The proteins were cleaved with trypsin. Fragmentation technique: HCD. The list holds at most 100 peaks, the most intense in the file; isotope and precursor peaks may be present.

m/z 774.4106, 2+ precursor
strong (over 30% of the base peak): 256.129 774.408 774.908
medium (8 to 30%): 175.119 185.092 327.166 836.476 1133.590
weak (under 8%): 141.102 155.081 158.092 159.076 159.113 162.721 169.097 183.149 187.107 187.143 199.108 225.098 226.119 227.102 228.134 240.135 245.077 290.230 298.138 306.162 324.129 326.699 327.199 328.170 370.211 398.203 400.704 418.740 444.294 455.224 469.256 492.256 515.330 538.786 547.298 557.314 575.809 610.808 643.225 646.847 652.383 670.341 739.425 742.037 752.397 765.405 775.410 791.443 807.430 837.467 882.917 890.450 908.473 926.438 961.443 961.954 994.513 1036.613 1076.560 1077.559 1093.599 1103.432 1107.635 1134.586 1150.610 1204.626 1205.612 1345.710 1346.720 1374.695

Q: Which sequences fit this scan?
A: (ac)-AAAAAGPATAQRFFR (almost certain, 99%)

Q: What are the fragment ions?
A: 141.102 int. PA-CO, 155.081 int. GP, 158.092 y1-NH3+, 169.097 int. PA, 175.119 y1+, 185.092 b2+, 226.119 int. AGP, 228.134 a3+, 256.129 b3+, 327.166 b4+, 328.170 b4+ isotope, 370.211 a5+, 398.203 b5+, 455.224 b6+, 469.256 y3+, 538.786 y9-NH3++, 547.298 y9++, 575.809 y10++, 646.847 y12++, 765.405 precursor-H2O++, 774.408 precursor++, 774.908 precursor++ isotope, 775.410 precursor++ 2nd isotope, 807.430 y6-NH3+, 908.473 y7-NH3+, 1076.560 y9-NH3+, 1077.559 y9-NH3+ isotope, 1093.599 y9+, 1133.590 y10-NH3+, 1134.586 y10-NH3+ isotope, 1150.610 y10+, 1204.626 y11-NH3+, 1345.710 y13-H2O+, 1346.720 y13-H2O+ isotope

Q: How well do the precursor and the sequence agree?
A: The m/z should be 774.4075 in theory, so the error is +4.0 ppm.

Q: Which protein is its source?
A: Protein SGT1 homolog (SUGT1, L7MR83), residues 2 to 16.

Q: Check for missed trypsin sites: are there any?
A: missed=1; after R12.